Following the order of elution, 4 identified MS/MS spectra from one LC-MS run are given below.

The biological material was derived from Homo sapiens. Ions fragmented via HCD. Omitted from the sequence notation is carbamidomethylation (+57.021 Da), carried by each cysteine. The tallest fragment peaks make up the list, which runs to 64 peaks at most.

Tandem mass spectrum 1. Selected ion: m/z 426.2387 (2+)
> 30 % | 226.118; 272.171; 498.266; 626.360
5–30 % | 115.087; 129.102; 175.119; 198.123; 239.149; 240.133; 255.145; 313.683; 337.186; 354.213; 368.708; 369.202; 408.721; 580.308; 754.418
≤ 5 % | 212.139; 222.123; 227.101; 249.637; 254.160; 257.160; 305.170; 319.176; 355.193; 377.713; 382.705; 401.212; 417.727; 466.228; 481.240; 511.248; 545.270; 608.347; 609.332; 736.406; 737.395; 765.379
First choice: PQKPEPR, 0.99
Error: -3.8 ppm | Backbone bonds with an ion: 6 of 6 | Precursor neutral mass: 850.463 Da
Identified fragments: 175.12: y1; 198.12: a2; 226.12: b2; 227.10: internal PE; 249.64: y4(2+); 254.16: y2-H2O; 255.15: y2-NH3; 257.16: internal QK; 272.17: y2; 305.17: y5-NH3(2+); 313.68: y5(2+); 337.19: b3-NH3; 354.21: b3; 368.71: y6-H2O(2+); 369.20: y6-NH3(2+); 377.71: y6(2+); 401.21: y3; 417.73: prec-NH3(2+); 481.24: y4-NH3; 498.27: y4; 580.31: b5; 608.35: y5-H2O; 609.33: y5-NH3; 626.36: y5; 736.41: y6-H2O; 737.40: y6-NH3; 754.42: y6

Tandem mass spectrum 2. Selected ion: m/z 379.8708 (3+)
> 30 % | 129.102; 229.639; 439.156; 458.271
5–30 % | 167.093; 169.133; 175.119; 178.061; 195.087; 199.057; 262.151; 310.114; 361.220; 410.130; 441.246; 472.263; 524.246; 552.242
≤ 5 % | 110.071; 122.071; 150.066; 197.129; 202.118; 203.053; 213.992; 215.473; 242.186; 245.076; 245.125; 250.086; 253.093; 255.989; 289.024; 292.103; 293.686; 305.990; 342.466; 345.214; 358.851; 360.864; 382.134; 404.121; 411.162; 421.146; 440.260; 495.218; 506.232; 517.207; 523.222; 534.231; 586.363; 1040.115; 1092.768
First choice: GHDELKPVSR, 0.99
Error: -2.9 ppm | Backbone bonds with an ion: 9 of 9 | Precursor neutral mass: 1136.591 Da
Identified fragments: 110.07: Imm-H; 167.09: a2; 169.13: internal PV-CO; 175.12: y1; 195.09: b2; 197.13: internal PV; 229.64: y4(2+); 242.19: internal LK; 245.08: internal DE; 245.13: y2-NH3; 253.09: internal HD; 262.15: y2; 292.10: b3-H2O; 293.69: y5(2+); 310.11: b3; 360.86: y9(3+); 361.22: y3; 382.13: internal HDE; 411.16: a4; 421.15: b4-H2O; 439.16: b4; 440.26: y4-H2O; 441.25: y4-NH3; 458.27: y4; 472.26: y8(2+); 495.22: internal HDEL; 524.25: a5; 534.23: b5-H2O; 552.24: b5; 586.36: y5

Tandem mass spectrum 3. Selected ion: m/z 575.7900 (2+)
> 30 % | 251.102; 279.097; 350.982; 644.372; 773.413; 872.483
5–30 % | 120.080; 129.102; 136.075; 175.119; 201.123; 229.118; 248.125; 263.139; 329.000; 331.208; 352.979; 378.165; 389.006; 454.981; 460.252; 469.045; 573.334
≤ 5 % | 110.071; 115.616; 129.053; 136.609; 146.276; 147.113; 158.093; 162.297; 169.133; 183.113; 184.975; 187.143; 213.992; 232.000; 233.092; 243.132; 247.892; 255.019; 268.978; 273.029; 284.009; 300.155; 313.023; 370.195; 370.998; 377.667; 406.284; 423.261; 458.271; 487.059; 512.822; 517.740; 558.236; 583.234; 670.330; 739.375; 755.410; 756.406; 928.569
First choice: DYVEAIEGVR, 0.99
Error: -1.0 ppm | Backbone bonds with an ion: 7 of 9 | Precursor neutral mass: 1149.565 Da
Identified fragments: 136.08: Imm-Y; 158.09: y1-NH3; 175.12: y1; 201.12: internal VE-CO; 229.12: internal VE; 243.13: internal IE; 251.10: a2; 263.14: internal YV; 279.10: b2; 300.16: internal VEA; 331.21: y3; 378.17: b3; 460.25: y4; 573.33: y5; 644.37: y6; 755.41: y7-H2O; 773.41: y7; 872.48: y8

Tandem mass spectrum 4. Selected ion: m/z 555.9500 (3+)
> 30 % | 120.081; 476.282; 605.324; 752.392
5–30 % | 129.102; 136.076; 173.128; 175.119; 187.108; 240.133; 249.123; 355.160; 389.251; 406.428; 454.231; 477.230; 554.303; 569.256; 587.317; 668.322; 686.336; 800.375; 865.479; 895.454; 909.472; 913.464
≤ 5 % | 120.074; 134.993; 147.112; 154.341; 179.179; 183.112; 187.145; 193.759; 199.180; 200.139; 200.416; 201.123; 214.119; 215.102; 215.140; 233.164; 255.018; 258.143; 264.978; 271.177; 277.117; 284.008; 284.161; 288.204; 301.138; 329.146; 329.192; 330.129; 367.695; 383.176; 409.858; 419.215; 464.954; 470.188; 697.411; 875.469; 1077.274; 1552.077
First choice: EKDVDVNLFESTIR at M+1, 0.90
Backbone bonds with an ion: 9 of 13 | Precursor neutral mass: 1664.828 Da (M+1 peak)
Identified fragments: 120.08: Imm-F; 175.12: y1; 187.11: internal DV-CO; 187.15: internal TI-CO; 214.12: internal VN; 215.10: internal DV; 215.14: internal TI; 240.13: b2-H2O; 249.12: internal FE-CO; 258.14: b2; 271.18: y2-NH3; 277.12: internal FE; 288.20: y2; 329.15: internal DVN; 330.13: internal DVD; 355.16: b3-H2O; 367.70: y6-H2O(2+); 389.25: y3; 454.23: b4-H2O; 476.28: y4; 477.23: internal LFES; 569.26: b5-H2O; 587.32: y5-H2O; 605.32: y5; 668.32: b6-H2O; 686.34: b6; 752.39: y6; 800.38: b7; 865.48: y7; 895.45: b8-H2O; 913.46: b8